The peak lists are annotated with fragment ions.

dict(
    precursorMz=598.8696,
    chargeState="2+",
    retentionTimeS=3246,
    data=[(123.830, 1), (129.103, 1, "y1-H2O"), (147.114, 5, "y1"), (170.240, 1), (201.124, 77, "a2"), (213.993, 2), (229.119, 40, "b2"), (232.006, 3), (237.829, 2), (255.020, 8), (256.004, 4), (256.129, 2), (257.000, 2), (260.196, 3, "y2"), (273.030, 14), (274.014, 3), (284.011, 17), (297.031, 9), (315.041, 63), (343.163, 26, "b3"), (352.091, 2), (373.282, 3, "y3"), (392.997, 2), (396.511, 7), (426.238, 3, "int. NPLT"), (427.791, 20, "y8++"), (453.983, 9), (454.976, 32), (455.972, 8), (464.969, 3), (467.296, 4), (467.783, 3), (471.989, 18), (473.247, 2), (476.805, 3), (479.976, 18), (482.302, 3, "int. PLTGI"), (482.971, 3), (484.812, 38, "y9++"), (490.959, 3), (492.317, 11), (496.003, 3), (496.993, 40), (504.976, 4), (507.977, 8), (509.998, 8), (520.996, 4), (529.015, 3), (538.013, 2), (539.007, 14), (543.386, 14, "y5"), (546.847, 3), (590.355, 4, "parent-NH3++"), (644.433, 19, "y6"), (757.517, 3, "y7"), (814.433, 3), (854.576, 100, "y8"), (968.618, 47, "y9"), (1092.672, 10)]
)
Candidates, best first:
#1 DINPLTGIILK | secure, 99%
Monoisotopic mass: 1195.7176 Da
Mass error: +5.9 ppm
Intensity explained: 53%
Bonds covered: 8 of 10
Observed mass: 1195.725 Da
Stretches of unproven order: D1-I2, G7-I8

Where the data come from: Species sampled: Homo sapiens. Fragmented using HCD.